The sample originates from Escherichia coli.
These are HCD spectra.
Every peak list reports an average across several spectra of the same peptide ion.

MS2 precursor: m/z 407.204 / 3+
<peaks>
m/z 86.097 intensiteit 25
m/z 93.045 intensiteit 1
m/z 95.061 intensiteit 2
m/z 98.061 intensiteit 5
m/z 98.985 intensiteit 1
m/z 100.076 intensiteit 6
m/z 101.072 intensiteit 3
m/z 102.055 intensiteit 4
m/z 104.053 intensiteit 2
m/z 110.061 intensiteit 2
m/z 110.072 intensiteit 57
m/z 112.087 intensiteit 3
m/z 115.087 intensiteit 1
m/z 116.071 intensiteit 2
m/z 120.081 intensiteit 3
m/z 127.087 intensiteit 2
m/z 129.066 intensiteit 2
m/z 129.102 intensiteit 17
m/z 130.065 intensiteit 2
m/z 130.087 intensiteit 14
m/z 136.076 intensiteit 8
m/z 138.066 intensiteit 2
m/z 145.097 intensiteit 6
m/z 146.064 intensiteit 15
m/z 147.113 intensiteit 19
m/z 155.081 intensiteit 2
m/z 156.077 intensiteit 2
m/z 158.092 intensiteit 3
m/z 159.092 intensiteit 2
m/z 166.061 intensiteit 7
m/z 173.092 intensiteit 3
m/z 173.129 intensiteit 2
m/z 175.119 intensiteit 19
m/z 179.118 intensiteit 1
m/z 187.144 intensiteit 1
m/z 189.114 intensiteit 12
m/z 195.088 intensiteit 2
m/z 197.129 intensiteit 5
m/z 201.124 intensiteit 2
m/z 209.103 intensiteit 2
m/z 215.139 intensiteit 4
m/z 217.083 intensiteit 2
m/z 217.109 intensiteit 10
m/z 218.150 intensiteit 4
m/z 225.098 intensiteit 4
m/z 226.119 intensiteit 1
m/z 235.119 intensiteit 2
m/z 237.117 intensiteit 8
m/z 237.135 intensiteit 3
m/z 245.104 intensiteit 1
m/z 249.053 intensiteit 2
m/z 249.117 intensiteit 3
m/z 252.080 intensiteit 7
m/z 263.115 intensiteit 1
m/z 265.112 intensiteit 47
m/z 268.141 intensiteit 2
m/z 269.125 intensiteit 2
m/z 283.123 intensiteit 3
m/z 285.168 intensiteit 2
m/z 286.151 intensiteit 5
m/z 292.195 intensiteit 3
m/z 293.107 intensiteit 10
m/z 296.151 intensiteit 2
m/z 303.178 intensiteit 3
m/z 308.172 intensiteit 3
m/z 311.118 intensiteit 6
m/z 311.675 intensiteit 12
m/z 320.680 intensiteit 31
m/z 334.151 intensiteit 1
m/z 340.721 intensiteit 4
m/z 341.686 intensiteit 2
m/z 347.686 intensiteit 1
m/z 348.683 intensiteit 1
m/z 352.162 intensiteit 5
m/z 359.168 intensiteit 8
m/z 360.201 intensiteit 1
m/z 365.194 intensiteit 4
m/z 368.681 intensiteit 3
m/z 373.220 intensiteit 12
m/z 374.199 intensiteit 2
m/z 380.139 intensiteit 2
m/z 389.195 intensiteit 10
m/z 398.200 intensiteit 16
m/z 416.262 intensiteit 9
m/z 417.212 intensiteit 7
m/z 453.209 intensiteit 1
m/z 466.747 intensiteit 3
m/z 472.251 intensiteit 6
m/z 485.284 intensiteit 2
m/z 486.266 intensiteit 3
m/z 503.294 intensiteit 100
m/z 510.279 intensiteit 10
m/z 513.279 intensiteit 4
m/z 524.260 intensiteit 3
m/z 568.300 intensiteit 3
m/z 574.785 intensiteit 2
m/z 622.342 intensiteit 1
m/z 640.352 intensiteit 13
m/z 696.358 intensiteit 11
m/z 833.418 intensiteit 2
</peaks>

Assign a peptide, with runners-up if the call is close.
ATDVHWHPTR (0.99)

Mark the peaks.
110.072: imm. H, 112.087: imm. R-NH3, 145.097: a2, 155.081: b2-H2O, 158.092: y1-NH3, 159.092: imm. W, 173.092: b2, 175.119: y1, 348.683: y5++, 352.162: DVH internal, 373.220: y3, 417.212: y6++, 453.209: TDVH internal, 466.747: y7++, 510.279: y4, 574.785: y9++, 696.358: y5, 833.418: y6

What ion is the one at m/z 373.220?
m/z: 373.220 | Ion: y3 | Description: the last 3 residues (PTR), charge 1+

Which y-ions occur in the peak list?
y1, y3, y4, y5, y6, y7 and y9.

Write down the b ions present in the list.
b2.